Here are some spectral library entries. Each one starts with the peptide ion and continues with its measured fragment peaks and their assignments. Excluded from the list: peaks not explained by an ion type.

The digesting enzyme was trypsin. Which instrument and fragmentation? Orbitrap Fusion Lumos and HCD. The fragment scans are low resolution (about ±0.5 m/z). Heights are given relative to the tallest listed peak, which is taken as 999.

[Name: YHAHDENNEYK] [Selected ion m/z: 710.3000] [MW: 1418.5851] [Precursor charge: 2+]
"M/Z","Relative intensity","Annotation"
"273.18","173","a2"
"301.13","999","b2"
"310.27","260","y2"
"354.10","73","b3-18"
"372.20","348","b3"
"481.28","82","a4"
"524.85","100","y8^2+"
"536.34","122","y4-17"
"555.87","262","b9^2+"
"560.29","110","y9^2+"
"624.32","78","b5"
"629.01","570","y10^2+"
"650.32","112","y5-17"
"667.32","85","y5"
"796.43","133","y6"
"911.45","204","y7"
"912.37","140","y7 isotope"
"981.44","116","b8"
"1031.42","124","y8-17"
"1048.51","639","y8"
"1049.47","265","y8 isotope"
"1082.43","88","a9"
"1101.58","71","y9-18"
"1110.44","342","b9"
"1111.47","213","b9 isotope"
"1119.52","957","y9"
"1120.48","512","y9 isotope"
"1273.57","110","b10"
$$$$
Probability correct: 99%